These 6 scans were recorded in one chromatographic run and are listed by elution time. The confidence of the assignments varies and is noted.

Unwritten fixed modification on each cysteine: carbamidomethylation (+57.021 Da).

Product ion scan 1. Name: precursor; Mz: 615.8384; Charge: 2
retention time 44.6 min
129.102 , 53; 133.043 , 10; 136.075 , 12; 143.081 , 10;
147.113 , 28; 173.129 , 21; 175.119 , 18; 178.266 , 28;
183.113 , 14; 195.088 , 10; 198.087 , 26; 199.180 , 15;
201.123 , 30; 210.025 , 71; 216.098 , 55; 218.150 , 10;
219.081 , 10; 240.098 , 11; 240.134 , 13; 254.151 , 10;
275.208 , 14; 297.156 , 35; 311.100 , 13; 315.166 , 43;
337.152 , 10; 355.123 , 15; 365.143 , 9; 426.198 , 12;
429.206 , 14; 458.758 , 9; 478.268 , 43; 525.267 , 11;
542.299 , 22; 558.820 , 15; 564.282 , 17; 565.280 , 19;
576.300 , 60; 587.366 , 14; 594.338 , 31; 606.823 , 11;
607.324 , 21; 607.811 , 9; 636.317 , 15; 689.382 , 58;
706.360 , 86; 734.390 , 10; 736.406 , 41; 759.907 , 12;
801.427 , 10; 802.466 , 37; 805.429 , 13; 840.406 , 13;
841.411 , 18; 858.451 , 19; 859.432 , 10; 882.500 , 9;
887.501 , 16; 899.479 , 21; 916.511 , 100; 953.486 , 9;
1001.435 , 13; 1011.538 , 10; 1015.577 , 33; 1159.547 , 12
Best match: [+43.0058]-ATVNLLGDEKK
Reliability: 0.85
Explained intensity: 48%
Fragment matches: y1-H2O 129.10, y1 147.11, int(TV-CO) 173.13, int(TV-H2O) 183.11, b2-H2O 198.09, int(TV) 201.12, b2 216.10, y2 275.21, b3-H2O 297.16, b3 315.17, b4 429.21, y8++ 458.76, b5-NH3 525.27, y10++ 558.82, y5 576.30, precursor-NH3++ 607.32, y6 689.38, y7 802.47, y8-NH3 899.48, y8 916.51, y9 1015.58

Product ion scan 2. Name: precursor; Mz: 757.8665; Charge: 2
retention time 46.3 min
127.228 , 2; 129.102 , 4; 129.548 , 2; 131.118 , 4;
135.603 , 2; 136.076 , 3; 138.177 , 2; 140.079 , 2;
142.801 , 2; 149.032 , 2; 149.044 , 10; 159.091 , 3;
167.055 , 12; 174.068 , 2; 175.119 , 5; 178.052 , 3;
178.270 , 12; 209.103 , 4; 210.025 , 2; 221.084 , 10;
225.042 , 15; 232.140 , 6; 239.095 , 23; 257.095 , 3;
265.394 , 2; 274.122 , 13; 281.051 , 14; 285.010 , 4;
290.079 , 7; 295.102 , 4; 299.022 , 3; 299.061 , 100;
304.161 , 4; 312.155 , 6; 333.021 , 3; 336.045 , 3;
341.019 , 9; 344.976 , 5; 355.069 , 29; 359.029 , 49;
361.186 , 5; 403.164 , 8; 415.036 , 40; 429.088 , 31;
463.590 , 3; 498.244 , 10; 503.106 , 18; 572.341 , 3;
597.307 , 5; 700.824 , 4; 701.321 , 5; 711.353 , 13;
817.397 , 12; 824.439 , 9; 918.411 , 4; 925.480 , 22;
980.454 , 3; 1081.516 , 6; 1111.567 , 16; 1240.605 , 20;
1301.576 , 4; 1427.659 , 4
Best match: ICEWTINVHEGR as its M+1 isotope
Reliability: 0.99
Explained intensity: 23%
Fragment matches: imm. W 159.09, y1 175.12, y2 232.14, b2 274.12, y3 361.19, b3 403.16, y4 498.24, y5 597.31, y11++ 700.82, y11++ iso1 701.32, y6 711.35, y7 824.44, y8 925.48, y9 1111.57, y10 1240.61

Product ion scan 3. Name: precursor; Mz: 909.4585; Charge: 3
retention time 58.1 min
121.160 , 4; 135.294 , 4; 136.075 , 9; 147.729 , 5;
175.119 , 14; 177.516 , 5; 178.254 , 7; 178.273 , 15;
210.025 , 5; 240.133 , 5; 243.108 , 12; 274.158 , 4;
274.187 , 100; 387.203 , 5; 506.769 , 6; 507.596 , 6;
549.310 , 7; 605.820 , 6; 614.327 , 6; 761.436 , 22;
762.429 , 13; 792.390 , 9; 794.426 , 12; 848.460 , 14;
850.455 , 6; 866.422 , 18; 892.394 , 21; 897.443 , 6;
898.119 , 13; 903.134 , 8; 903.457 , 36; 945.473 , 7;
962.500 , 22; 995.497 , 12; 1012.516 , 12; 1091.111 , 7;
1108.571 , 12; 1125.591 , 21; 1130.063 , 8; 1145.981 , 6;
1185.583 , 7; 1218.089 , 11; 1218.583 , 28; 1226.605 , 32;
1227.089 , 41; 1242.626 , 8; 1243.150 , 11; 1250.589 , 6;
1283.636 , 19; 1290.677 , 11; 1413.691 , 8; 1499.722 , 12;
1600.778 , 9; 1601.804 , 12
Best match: QNLLDRTGNITSEGTYNSPFKDVR as its M+1 isotope
Reliability: 0.99
Explained intensity: 58%
Fragment matches: imm. Y 136.08, y1 175.12, b2 243.11, y2 274.19, y6 761.44, b15-NH3++ 792.39, y7 848.46, precursor-NH3+++ 903.46, y8-NH3 945.47, y8 962.50, b9-NH3 995.50, b9 1012.52, b10-NH3 1108.57, b10 1125.59, y21++ 1185.58, b22-NH3++ 1218.09, b22-NH3++ iso1 1218.58, y10 1226.61, y11 1283.64, b14 1499.72, b15 1600.78

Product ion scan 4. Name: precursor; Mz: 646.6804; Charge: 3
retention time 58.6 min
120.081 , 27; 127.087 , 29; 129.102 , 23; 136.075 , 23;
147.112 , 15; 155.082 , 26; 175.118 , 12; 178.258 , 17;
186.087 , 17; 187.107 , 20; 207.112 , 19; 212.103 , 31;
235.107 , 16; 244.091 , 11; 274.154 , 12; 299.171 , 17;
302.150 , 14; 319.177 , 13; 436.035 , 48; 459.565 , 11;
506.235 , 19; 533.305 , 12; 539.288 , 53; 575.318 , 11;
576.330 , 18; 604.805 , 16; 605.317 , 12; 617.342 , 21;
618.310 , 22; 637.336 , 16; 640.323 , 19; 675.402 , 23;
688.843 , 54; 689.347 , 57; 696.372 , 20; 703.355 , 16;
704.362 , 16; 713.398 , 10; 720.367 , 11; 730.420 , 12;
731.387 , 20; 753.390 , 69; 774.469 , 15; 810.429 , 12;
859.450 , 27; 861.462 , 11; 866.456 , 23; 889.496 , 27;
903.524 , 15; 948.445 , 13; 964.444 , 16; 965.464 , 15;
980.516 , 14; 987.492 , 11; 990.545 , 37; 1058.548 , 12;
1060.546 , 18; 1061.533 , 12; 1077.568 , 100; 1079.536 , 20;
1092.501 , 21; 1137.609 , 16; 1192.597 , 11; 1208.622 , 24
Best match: FK[+43.0058]GQILMPNIGYGSNKK
Reliability: 0.65
Alternatives: [+43.0058]-FKGQILMPNIGYGSNKK, probability 0.20
The peaks do not settle the modification site.
Fragment matches for the leading candidate: imm. F 120.08, y1-H2O 129.10, imm. Y 136.08, y1 147.11, int(GQI) 299.17, b2-NH3 302.15, b2 319.18, y5 533.31, y10++ 539.29, y11++ 604.81, b5 617.34, y6 696.37, b12++ 703.36, b6-NH3 713.40, b6 730.42, y7 753.39, y15++ 810.43, b7 861.46, y8 866.46, y9 980.52, y10-NH3 1060.55, y10 1077.57, y11 1208.62

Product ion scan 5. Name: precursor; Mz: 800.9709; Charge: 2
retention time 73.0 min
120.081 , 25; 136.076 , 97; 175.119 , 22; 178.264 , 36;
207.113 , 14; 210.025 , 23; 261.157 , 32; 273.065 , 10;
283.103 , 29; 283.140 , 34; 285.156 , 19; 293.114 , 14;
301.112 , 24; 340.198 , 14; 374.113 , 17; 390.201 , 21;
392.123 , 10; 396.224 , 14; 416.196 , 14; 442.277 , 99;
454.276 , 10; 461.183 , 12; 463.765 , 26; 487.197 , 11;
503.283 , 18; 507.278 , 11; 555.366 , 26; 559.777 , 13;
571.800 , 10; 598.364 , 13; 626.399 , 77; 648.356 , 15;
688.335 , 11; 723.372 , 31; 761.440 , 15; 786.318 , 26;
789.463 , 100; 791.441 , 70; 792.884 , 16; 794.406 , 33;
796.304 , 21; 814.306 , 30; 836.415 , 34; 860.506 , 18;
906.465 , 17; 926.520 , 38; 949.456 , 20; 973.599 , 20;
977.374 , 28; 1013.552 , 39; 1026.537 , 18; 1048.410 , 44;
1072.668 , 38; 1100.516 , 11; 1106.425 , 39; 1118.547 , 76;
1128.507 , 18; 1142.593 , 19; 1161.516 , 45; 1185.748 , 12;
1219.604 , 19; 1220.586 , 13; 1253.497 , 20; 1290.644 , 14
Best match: LGNMIVIVLGHHLGK
Reliability: 0.90
Explained intensity: 9%
Fragment matches: b3 285.16, b4 416.20, y4 454.28, y6 648.36, y7 761.44, y8 860.51, y9 973.60, y10 1072.67, y11 1185.75

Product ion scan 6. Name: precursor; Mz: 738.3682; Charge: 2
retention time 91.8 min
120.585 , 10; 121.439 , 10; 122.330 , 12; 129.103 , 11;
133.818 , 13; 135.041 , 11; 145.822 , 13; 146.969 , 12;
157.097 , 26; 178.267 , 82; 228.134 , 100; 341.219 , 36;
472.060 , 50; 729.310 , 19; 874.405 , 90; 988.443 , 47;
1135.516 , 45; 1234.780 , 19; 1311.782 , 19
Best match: [+43.0058]-LALFNPDVSWDR
Reliability: 0.40
Fragment matches: a1 129.10, b1 157.10, b2 228.13, b3 341.22, y7 874.41, y8 988.44, y9 1135.52

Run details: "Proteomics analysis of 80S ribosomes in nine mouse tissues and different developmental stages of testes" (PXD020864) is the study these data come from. Origin (species): Mus musculus. Conditions of this sample: material: kidney; time: adult; extract: 80S ribosome (monosome) proteins. The proteins had been digested by trypsin. Tandem mass spectra were obtained on Orbitrap Fusion Lumos by means of HCD fragmentation.